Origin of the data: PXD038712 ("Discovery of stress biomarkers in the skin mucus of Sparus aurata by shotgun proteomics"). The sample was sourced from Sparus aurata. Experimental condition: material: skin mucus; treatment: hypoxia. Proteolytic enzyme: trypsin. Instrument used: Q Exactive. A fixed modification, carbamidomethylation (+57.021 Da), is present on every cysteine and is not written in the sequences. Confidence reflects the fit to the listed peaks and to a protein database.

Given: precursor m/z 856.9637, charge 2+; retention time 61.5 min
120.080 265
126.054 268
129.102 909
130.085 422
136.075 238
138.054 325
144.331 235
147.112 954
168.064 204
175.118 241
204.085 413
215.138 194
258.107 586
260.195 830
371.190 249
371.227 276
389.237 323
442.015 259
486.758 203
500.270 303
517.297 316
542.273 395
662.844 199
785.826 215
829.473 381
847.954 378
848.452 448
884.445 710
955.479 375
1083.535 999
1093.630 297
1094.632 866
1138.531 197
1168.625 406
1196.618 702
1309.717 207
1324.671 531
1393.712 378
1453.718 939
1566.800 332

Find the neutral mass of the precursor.
By the relation M = (m/z − 1.00728) × 2, M is 1711.913 Da.

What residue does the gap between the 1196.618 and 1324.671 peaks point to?
The gap amounts to 128.053; the matching residue is glutamine (Q) at residue mass 128.059.

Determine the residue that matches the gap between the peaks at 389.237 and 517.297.
Observed 128.060, residue mass 128.059, matched to glutamine (Q).

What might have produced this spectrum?
- ELIREQDAQIQELK: secure

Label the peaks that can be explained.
[(129.102, "y1-H2O"), (130.085, "y1-NH3"), (147.112, "y1"), (215.138, "a2"), (258.107, "int. EQ"), (260.195, "y2"), (371.190, "int. IQE"), (371.227, "y3-H2O"), (389.237, "y3"), (500.270, "y4-NH3"), (517.297, "y4"), (542.273, "b9 2+"), (662.844, "b11 2+"), (829.473, "y7"), (847.954, "prec-H2O 2+"), (848.452, "prec-NH3 2+"), (884.445, "b7"), (955.479, "b8"), (1083.535, "b9"), (1168.625, "a10"), (1196.618, "b10"), (1324.671, "b11"), (1453.718, "b12"), (1566.800, "b13")]